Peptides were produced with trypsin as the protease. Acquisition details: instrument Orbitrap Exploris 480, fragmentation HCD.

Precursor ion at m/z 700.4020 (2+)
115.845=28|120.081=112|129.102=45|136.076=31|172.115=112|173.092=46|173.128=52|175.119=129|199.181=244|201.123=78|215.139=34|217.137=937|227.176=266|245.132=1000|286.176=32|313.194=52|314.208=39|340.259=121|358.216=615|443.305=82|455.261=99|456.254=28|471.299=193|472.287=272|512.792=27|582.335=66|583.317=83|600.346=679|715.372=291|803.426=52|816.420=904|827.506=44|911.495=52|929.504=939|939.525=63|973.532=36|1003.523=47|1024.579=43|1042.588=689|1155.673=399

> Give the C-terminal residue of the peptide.
It is arginine (R).

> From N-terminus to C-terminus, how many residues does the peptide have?
It contains 12 residues.

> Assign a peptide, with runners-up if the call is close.
MIILLTDQPSIR
Confidence: very strong, 99%

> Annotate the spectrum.
int(SI-CO) at 173.128 | y(1) at 175.119 | int(II-CO) at 199.181 | int(SI) at 201.123 | int(LT) at 215.139 | a(2) at 217.137 | int(II) at 227.176 | b(2) at 245.132 | int(IIL) at 340.259 | b(3) at 358.216 | a(4) at 443.305 | y(4)-NH3 at 455.261 | y(8)-H2O²⁺ at 456.254 | b(4) at 471.299 | y(4) at 472.287 | y(9)-H2O²⁺ at 512.792 | y(5)-H2O at 582.335 | y(5)-NH3 at 583.317 | y(5) at 600.346 | y(6) at 715.372 | y(7) at 816.420 | b(8)-NH3 at 911.495 | y(8) at 929.504 | y(9)-H2O at 1024.579 | y(9) at 1042.588 | y(10) at 1155.673